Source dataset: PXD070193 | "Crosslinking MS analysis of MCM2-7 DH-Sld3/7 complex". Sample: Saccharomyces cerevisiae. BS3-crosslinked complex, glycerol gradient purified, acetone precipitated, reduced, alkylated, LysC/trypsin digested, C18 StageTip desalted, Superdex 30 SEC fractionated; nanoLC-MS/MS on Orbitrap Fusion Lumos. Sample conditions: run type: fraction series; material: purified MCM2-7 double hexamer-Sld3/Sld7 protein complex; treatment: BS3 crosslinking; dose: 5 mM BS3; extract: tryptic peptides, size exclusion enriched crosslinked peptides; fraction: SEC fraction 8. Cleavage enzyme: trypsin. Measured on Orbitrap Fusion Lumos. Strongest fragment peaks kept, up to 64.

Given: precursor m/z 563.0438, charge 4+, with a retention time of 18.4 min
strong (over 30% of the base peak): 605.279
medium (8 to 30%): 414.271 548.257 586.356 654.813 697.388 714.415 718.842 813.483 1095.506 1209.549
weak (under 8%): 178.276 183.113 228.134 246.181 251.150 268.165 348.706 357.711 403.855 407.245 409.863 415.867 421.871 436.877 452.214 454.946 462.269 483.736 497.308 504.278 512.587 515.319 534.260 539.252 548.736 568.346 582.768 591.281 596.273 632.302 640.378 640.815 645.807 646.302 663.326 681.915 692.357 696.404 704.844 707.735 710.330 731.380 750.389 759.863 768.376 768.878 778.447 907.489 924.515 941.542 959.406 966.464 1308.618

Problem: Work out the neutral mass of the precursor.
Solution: Subtract 1.00728 from the m/z and multiply the result by 4: 2248.146 Da.

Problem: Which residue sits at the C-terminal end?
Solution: Lysine, K.

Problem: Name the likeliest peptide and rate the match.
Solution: LHERVDSEENVQVQATPAVK
Chance of being right: 99%

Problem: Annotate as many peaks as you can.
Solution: 246.181 y2, 414.271 y4, 515.319 y5, 586.356 y6, 714.415 y7, 357.711 y7^2, 813.483 y8, 407.245 y8^2, 941.542 y9, 251.150 b2, 750.389 b6, 966.464 b8, 483.736 b8^2, 1095.506 b9, 548.257 b9^2, 1209.549 b10, 605.279 b10^2, 403.855 b10^3, 1308.618 b11, 654.813 b11^2, 436.877 b11^3, 718.842 b12^2, 768.376 b13^2, 512.587 b13^3, 497.308 y5-H2O, 568.346 y6-H2O, 696.404 y7-H2O, 697.388 y7-NH3, 348.706 y7-H2O^2, 924.515 y9-NH3, 462.269 y9-H2O^2, 539.252 b9-H2O^2, 596.273 b10-H2O^2, 645.807 b11-H2O^2, 646.302 b11-NH3^2, 710.330 b12-NH3^2, 759.863 b13-NH3^2, 228.134 internal VQ, 268.165 internal PAV, 768.878 b13^2 13C

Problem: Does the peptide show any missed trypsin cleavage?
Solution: Yes; the enzyme missed 1, after R4.

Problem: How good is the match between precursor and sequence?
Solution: The error is +0.6 ppm, given a calculated m/z of 563.0435.